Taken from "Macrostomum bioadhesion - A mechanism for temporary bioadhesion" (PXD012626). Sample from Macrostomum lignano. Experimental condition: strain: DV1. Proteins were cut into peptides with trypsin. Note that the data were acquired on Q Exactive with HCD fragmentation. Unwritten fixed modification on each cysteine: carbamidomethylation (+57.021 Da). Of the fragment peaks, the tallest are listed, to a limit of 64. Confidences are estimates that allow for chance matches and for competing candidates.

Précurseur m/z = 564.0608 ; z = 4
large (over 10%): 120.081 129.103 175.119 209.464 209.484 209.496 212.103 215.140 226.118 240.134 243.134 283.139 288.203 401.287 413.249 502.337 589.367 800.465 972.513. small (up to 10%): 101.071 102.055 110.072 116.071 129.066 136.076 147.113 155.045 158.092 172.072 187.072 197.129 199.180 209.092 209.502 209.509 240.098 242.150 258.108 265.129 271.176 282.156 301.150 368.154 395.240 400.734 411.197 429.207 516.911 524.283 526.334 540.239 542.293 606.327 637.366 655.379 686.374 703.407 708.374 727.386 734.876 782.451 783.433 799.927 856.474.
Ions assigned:
mz,ion
215.14,a2
800.47,y7
175.12,y1
401.29,y3
288.20,y2
243.13,b2
589.37,y5
502.34,y4
972.51,y9
413.25,GNKL internal
212.10,PN internal
655.38,b6
102.06,E immonium
783.43,y7-NH3
258.11,QE internal
734.88,y13-NH3(2+)
271.18,y2-NH3
703.41,y6
524.28,b5-H2O
301.15,KGD internal
637.37,b6-H2O
240.10,QE-H2O internal
242.15,IQ internal
101.07,Q immonium
158.09,y1-NH3
799.93,y14(2+)
172.07,GN internal
429.21,EGNK internal
542.29,b5
400.73,y7(2+)
856.47,y15(2+)
686.37,y6-NH3
727.39,b13(2+)
782.45,y7-H2O
606.33,y11-NH3(2+)
187.07,EG internal
Peptide candidates:
* LEGNKLIQEQKGDPNSTIIR, probability 99%
Modified residues: none
Molecular formula: C96H165N29O33
Calculated monoisotopic mass: 2252.2125 Da
Error: +0.7 ppm
Intensity explained: 53%
Bond coverage: 11 of 19
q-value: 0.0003
Observed mass: 2252.214 Da
Residues the ladder does not order: L1-E2, G3-K5, I7-K11, G12-D13